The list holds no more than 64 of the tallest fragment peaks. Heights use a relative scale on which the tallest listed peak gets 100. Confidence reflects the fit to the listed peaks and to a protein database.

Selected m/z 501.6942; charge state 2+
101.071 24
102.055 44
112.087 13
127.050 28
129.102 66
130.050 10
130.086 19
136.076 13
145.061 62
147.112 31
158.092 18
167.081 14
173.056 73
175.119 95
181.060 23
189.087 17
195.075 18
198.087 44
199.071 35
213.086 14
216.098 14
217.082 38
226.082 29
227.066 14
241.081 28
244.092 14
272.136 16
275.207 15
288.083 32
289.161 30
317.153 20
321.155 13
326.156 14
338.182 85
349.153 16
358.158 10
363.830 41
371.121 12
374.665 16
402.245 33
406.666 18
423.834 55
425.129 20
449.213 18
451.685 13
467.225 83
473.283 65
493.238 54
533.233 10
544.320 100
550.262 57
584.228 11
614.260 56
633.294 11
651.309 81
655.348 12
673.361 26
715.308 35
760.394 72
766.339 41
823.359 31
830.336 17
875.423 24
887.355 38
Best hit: N[Deamidated]GDTM[Oxidation]EYR, 99%
Chemical formula: C39H59N11O18S
Calculated monoisotopic mass: 1001.3760 Da
Precursor error: -2.2 ppm
Intensity explained: 46%
Marked peaks: 175.119 [y1] | 338.182 [y2] | 467.225 [y3] | 651.309 [y5-CH4SO] | 173.056 [b2] | 145.061 [a2] | 550.262 [y4-CH4SO] | 614.260 [y4] | 102.055 [imm. E] | 766.339 [y6-CH4SO] | 887.355 [y7] | 715.308 [y5] | 288.083 [b3] | 823.359 [y7-CH4SO] | 449.213 [y3-H2O] | 158.092 [y1-NH3] | 406.666 [y6-H2O²⁺] | 830.336 [y6] | 349.153 [y5-H2O²⁺] | 326.156 [y5-CH4SO²⁺] | 136.076 [imm. Y] | 112.087 [imm. R-NH3] | 321.155 [y2-NH3] | 371.121 [b4-H2O] | 358.158 [y5²⁺]

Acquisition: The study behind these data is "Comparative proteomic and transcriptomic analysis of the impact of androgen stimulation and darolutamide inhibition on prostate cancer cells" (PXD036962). The sample derives from Homo sapiens. Sample conditions: strain: VCaP; material: prostate cancer cell line. The protease here was trypsin. How were the spectra acquired? On Q Exactive Plus, using HCD.